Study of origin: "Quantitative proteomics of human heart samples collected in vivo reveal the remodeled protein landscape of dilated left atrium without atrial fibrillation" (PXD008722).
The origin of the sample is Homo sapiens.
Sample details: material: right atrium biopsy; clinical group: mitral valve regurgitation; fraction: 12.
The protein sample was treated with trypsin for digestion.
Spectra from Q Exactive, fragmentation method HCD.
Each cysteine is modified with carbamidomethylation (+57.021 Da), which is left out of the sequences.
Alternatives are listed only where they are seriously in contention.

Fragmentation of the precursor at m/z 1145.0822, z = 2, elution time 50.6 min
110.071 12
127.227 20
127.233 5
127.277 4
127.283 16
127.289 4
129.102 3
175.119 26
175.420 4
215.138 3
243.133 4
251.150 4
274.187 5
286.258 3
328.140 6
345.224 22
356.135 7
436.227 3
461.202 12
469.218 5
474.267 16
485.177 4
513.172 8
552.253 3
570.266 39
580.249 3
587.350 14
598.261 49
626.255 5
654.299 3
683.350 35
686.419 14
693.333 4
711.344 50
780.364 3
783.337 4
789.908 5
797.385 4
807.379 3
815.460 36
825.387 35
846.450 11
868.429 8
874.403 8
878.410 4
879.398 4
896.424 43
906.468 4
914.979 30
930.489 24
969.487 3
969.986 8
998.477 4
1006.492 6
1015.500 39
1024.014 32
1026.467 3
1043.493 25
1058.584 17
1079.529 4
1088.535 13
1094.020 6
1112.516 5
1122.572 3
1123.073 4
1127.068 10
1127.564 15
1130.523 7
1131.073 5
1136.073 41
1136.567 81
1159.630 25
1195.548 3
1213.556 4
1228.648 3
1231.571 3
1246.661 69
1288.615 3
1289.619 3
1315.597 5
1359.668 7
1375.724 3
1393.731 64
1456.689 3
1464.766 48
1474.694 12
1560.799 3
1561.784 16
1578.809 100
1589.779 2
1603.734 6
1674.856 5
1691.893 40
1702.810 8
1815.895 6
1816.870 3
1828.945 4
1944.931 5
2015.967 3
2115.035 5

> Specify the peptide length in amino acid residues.
A total of 19 residues.

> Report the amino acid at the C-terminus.
Residue: arginine (R).

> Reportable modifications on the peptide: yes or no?
Yes, modified as follows: dioxidation on W3.

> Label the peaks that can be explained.
110.071: imm H, 175.119: y1, 215.138: a2, 243.133: b2, 251.150: internal HL, 274.187: y2, 328.140: internal W[+31.9898]H-CO, 345.224: y3, 356.135: internal W[+31.9898]H, 436.227: internal HLNA, 461.202: b3, 469.218: internal W[+31.9898]HL, 474.267: y4, 485.177: internal EW[+31.9898]H, 570.266: a4, 580.249: b4-H2O, 587.350: y5, 598.261: b4, 683.350: a5, 686.419: y6, 693.333: b5-H2O, 711.344: b5, 789.908: y14(2+), 807.379: b6-H2O, 815.460: y7, 825.387: b6, 846.450: y15(2+), 868.429: a7, 878.410: b7-H2O, 879.398: b7-NH3, 896.424: b7, 906.468: y16-NH3(2+), 914.979: y16(2+), 930.489: y8, 1015.500: y17-NH3(2+), 1024.014: y17(2+), 1026.467: b8-NH3, 1043.493: b8, 1058.584: y9, 1079.529: y18-H2O(2+), 1088.535: y18(2+), 1112.516: b9-H2O, 1130.523: b9, 1136.073: parent-H2O(2+), 1136.567: parent-NH3(2+), 1159.630: y10, 1213.556: b10-H2O, 1228.648: y11-H2O, 1231.571: b10, 1246.661: y11, 1359.668: b11, 1375.724: y12-H2O, 1393.731: y12, 1456.689: b12-H2O, 1464.766: y13, 1474.694: b12, 1560.799: y14-H2O, 1561.784: y14-NH3, 1578.809: y14, 1603.734: b13, 1674.856: y15-NH3, 1691.893: y15, 1702.810: b14, 1815.895: b15, 1828.945: y16, 1944.931: b16, 2015.967: b17, 2115.035: b18

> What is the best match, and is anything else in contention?
IEW[+31.9898]HLNAFSTKDEVIEAVR
Assignment confidence: 90%

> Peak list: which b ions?
b2, b3, b4, b5, b6, b7, b8, b9, b10, b11, b12, b13, b14, b15, b16, b17 and b18.